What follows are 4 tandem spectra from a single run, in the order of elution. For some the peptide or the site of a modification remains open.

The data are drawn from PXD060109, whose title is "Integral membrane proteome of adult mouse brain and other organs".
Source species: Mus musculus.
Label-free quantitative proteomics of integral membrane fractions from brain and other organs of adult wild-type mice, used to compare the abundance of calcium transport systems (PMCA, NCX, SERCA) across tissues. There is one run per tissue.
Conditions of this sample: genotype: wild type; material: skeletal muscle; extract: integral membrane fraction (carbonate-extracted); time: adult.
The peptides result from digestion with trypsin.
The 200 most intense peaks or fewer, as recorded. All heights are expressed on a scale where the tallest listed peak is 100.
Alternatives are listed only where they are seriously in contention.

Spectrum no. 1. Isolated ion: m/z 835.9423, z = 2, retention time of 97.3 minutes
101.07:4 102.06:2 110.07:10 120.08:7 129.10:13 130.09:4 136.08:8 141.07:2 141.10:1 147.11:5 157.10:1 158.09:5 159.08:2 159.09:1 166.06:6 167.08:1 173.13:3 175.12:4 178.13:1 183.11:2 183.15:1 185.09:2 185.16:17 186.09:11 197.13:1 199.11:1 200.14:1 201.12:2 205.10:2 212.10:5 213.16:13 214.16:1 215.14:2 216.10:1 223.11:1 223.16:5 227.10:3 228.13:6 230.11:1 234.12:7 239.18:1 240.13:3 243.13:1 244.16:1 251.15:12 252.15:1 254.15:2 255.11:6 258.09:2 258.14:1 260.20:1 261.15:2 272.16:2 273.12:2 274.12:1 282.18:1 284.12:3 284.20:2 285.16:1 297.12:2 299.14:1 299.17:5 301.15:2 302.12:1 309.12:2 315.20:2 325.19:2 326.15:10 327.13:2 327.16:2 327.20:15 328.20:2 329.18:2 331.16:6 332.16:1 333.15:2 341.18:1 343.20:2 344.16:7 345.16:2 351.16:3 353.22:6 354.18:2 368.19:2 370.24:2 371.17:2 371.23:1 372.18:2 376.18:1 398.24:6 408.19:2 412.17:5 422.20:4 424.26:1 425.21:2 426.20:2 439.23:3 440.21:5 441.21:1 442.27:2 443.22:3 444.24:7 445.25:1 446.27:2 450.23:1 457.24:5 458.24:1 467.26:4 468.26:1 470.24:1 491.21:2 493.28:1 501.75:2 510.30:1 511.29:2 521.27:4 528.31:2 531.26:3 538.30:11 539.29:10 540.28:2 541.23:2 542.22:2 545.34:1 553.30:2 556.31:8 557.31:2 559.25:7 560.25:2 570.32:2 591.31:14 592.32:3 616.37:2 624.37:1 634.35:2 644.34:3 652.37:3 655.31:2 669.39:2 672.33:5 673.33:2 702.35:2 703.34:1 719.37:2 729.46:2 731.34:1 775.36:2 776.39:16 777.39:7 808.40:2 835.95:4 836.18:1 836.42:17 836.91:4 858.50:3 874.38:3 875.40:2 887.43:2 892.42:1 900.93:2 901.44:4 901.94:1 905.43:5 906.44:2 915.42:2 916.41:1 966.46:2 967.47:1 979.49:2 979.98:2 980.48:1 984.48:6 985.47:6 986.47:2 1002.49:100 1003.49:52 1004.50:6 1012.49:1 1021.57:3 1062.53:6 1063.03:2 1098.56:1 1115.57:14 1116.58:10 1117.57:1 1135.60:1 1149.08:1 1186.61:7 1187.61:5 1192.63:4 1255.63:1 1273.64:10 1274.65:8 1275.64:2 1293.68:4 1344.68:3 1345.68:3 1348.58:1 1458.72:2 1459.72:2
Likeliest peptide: VLNASAIPEGQFID[Dehydrated]SK [65%]; else VLNASAIPEGQFIDS[Dehydrated]K [20%]
The peaks do not settle the modification site.
Peaks accounted for for the first candidate: 101.07 Q immonium, 102.06 E immonium, 120.08 F immonium, 129.10 y1-H2O, 130.09 y1-NH3, 141.07 internal AS-H2O, 147.11 y1, 158.09 internal NA-CO, 159.08 internal AS, 185.16 a2, 186.09 internal NA, 199.11 internal PE-CO, 200.14 internal LN-CO, 212.10 internal ASA-H2O, 213.16 b2, 214.16 b2 isotope, 227.10 internal PE, 228.13 internal LN, 230.11 internal ASA, 254.15 internal SAI-H2O, 255.11 internal NAS-H2O, 272.16 internal SAI, 273.12 internal NAS, 282.18 internal AIP, 284.12 internal PEG, 299.17 internal LNA, 327.20 b3, 328.20 b3 isotope, 331.16 y3, 332.16 y3 isotope, 333.15 internal GQF, 343.20 internal ASAI, 344.16 internal NASA, 345.16 internal NASA isotope, 370.24 a4, 398.24 b4, 444.24 y4, 445.25 y4 isotope, 467.26 b5-H2O, 501.75 y9++, 528.31 a6, 538.30 b6-H2O, 539.29 b6-NH3, 556.31 b6, 557.31 b6 isotope, 559.25 internal PEGQF, 560.25 internal PEGQF isotope, 591.31 y5, 592.32 y5 isotope, 669.39 b7, 672.33 internal PEGQFI, 673.33 internal PEGQFI isotope, 702.35 y6-NH3, 719.37 y6, 776.39 y7, 777.39 y7 isotope, 835.95 precursor++, 887.43 y8-H2O, 905.43 y8, 984.48 y9-H2O, 1002.49 y9, 1003.49 y9 isotope, 1004.50 y9 2nd isotope, 1115.57 y10, 1116.58 y10 isotope, 1186.61 y11, 1187.61 y11 isotope, 1255.63 y12-H2O, 1273.64 y12, 1274.65 y12 isotope, 1275.64 y12 2nd isotope, 1344.68 y13, 1345.68 y13 isotope, 1458.72 y14, 1459.72 y14 isotope

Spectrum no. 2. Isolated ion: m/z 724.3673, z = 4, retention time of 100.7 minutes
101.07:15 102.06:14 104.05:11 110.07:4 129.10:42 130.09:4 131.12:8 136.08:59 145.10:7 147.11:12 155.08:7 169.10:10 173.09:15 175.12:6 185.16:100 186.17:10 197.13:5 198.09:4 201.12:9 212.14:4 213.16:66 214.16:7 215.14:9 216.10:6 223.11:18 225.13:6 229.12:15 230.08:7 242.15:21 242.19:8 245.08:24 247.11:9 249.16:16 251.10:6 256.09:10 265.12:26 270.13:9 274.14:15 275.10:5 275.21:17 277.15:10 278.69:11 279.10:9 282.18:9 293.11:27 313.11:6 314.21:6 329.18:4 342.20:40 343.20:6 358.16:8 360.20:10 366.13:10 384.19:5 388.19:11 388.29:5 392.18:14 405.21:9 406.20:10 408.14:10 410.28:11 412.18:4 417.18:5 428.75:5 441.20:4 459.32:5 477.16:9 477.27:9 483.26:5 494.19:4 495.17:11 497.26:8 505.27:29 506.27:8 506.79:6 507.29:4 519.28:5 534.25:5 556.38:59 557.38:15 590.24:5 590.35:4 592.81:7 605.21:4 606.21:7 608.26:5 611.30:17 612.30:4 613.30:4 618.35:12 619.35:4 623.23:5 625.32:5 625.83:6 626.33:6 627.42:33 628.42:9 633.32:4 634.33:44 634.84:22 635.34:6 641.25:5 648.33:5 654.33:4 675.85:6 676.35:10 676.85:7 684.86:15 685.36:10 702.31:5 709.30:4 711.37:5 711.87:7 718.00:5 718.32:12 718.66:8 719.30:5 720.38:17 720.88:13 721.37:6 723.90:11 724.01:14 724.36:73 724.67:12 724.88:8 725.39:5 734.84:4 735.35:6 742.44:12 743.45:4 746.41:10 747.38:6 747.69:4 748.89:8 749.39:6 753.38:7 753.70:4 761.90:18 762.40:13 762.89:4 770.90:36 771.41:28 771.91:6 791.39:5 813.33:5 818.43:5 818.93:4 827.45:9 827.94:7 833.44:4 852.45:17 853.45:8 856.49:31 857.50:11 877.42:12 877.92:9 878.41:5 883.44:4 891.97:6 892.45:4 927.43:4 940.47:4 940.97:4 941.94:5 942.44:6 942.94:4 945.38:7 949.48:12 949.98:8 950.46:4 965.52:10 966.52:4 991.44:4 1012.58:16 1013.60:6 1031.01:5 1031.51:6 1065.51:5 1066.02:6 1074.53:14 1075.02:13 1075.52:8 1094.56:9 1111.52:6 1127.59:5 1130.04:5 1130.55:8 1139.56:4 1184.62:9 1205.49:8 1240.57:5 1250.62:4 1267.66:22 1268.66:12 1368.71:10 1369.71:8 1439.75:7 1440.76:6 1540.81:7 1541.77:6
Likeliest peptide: IVENLQSFNEITAM[Oxidation]TGDGVNDAPALKK isolated at M+3 [65%]; else IVENLQSFN[Deamidated]EITAM[Oxidation]TGDGVNDAPALKK isolated at M+2 [10%]; else IVEN[Deamidated]LQSFNEITAM[Oxidation]TGDGVNDAPALKK isolated at M+2 [10%]; else none of these [15%]
The extra dalton could be deamidation or an isotope peak.
Peaks accounted for for the first candidate: 101.07 Q immonium, 102.06 E immonium, 104.05 M immonium, 129.10 y1-H2O, 130.09 y1-NH3, 147.11 y1, 185.16 a2, 186.17 a2 isotope, 213.16 b2, 214.16 b2 isotope, 230.08 internal GDG, 275.21 y2, 278.69 y5++, 282.18 internal PAL, 314.21 y6++, 329.18 internal LQS, 342.20 b3, 343.20 b3 isotope, 388.29 y3, 410.28 internal PALK, 428.75 y8++, 459.32 y4, 506.79 y10++, 556.38 y5, 557.38 y5 isotope, 592.81 y12++, 627.42 y6, 628.42 y6 isotope, 634.33 y13-H2O++, 634.84 y13-H2O++ isotope, 635.34 y13-H2O++ 2nd isotope, 654.33 y19+++, 742.44 y7, 743.45 y7 isotope, 856.49 y8, 857.50 y8 isotope, 1012.58 y10, 1184.62 y12, 1267.66 y13-H2O, 1268.66 y13-H2O isotope, 1368.71 y14-CH4SO, 1369.71 y14-CH4SO isotope, 1439.75 y15-CH4SO, 1440.76 y15-CH4SO isotope

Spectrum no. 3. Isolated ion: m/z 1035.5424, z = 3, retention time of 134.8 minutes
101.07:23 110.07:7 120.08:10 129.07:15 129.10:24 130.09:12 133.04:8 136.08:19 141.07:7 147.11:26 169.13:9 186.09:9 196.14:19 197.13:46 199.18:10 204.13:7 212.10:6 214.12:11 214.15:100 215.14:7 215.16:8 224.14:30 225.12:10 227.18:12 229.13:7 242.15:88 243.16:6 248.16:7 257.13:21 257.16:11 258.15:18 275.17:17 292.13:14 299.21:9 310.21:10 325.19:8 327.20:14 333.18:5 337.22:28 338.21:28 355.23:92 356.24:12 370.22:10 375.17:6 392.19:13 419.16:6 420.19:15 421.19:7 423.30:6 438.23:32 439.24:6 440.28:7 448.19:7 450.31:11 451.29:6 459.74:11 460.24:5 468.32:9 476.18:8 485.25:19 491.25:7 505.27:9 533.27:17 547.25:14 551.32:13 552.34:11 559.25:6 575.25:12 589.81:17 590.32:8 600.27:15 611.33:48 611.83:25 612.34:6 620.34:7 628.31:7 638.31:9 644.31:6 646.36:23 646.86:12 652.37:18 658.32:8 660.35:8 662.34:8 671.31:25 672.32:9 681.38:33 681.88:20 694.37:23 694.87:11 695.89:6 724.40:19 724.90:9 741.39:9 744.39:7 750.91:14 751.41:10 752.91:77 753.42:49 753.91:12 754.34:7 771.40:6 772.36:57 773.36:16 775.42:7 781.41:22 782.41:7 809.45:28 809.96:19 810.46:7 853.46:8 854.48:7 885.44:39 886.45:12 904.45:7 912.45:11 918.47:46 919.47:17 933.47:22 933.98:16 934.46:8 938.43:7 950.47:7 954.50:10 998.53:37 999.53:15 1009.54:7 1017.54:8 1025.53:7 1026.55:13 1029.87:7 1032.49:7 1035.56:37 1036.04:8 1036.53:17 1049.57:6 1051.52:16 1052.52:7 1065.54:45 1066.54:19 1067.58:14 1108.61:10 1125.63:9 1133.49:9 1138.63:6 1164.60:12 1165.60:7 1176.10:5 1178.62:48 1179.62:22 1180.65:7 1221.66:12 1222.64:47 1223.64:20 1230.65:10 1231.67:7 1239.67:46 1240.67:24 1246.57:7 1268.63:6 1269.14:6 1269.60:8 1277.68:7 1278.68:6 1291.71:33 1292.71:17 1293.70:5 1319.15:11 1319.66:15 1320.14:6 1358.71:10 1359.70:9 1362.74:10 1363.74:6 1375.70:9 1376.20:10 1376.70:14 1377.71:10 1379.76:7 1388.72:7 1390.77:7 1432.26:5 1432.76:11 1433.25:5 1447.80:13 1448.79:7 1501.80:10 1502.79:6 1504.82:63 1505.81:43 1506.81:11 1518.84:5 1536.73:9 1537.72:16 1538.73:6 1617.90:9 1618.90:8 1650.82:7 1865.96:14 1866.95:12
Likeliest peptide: QLLLTADDRVNPC[Trioxidation]IGGVILFHETLYQK [90%]
Molecular formula: C138H222N36O43S; Explained intensity: 66%; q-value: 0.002
Peaks accounted for: 101.07 a1, 110.07 H immonium, 120.08 F immonium, 129.10 y1-H2O, 130.09 y1-NH3, 136.08 Y immonium, 147.11 y1, 197.13 internal LT-H2O, 199.18 internal LL-CO, 212.10 internal NP, 214.12 internal VN, 214.15 a2, 215.14 internal LT, 215.16 a2 isotope, 224.14 b2-H2O, 225.12 b2-NH3, 227.18 internal LL, 242.15 b2, 243.16 b2 isotope, 257.16 y2-H2O, 258.15 y2-NH3, 275.17 y2, 292.13 internal YQ, 327.20 internal IGGV, 337.22 b3-H2O, 338.21 b3-NH3, 355.23 b3, 356.24 b3 isotope, 370.22 internal RVN, 419.16 internal PC[Trioxidation]IG, 438.23 y3, 439.24 y3 isotope, 450.31 b4-H2O, 451.29 b4-NH3, 459.74 y7++, 460.24 y7++ isotope, 468.32 b4, 476.18 internal NPC[Trioxidation]I, 485.25 internal DRVN, 505.27 b9-NH3++, 533.27 y8++, 551.32 y4, 552.34 b5-NH3, 575.25 internal PC[Trioxidation]IGGV, 589.81 y9++, 590.32 y9++ isotope, 611.33 b11-H2O++, 611.83 b11-H2O++ isotope, 612.34 b11-H2O++ 2nd isotope, 620.34 b11++, 646.36 y10++, 646.86 y10++ isotope, 652.37 y5, 660.35 b12-NH3++, 695.89 y11++, 724.40 y12++, 724.90 y12++ isotope, 744.39 y13-NH3++, 752.91 y13++, 753.42 y13++ isotope, 781.41 y6, 782.41 y6 isotope, 809.45 y14++, 809.96 y14++ isotope, 810.46 y14++ 2nd isotope, 918.47 y7, 919.47 y7 isotope, 933.47 y16++, 933.98 y16++ isotope, 1009.54 b9-NH3, 1026.55 b9, 1029.87 precursor-NH3+++, 1065.54 y8, 1066.54 y8 isotope, 1108.61 b10-NH3, 1125.63 b10, 1178.62 y9, 1179.62 y9 isotope, 1221.66 b11-H2O, 1222.64 b11-NH3, 1223.64 b11-NH3 isotope, 1239.67 b11, 1240.67 b11 isotope, 1268.63 y22++, 1269.14 y22++ isotope, 1291.71 y10, 1292.71 y10 isotope, 1293.70 y10 2nd isotope, 1319.15 y23++, 1319.66 y23++ isotope, 1375.70 y24++, 1376.20 y24++ isotope, 1376.70 y24++ 2nd isotope, 1390.77 y11, 1447.80 y12, 1448.79 y12 isotope, 1504.82 y13, 1505.81 y13 isotope, 1506.81 y13 2nd isotope, 1617.90 y14, 1618.90 y14 isotope, 1865.96 y16, 1866.95 y16 isotope

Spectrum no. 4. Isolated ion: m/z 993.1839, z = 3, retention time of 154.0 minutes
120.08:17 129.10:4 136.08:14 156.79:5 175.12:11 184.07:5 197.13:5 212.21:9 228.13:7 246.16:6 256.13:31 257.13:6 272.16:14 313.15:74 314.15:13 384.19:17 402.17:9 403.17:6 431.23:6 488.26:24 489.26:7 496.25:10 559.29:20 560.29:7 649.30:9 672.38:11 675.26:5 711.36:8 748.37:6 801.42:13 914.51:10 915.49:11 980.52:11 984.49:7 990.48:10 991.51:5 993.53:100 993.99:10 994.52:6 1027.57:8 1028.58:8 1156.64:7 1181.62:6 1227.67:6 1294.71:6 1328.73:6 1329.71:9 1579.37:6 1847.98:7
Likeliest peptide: [Formyl]-VGAGAPVYM[Oxidation]AAVLEYLTAEILELAGNAAR [75%]; else [Formyl]-VGAGAP[Oxidation]VYMAAVLEYLTAEILELAGNAAR [15%]
The peaks do not settle the modification site.
Peaks accounted for for the first candidate: 136.08 Y immonium, 175.12 y1, 197.13 internal PV, 228.13 a3, 246.16 y2, 256.13 b3, 313.15 b4, 314.15 b4 isotope, 384.19 b5, 431.23 y4, 488.26 y5, 489.26 y5 isotope, 559.29 y6, 649.30 internal PVYM[Oxidation]AA, 672.38 y7, 801.42 y8, 914.51 y9, 915.49 y17-NH3++, 1027.57 y10, 1028.58 y10 isotope, 1156.64 y11, 1227.67 y12, 1328.73 y13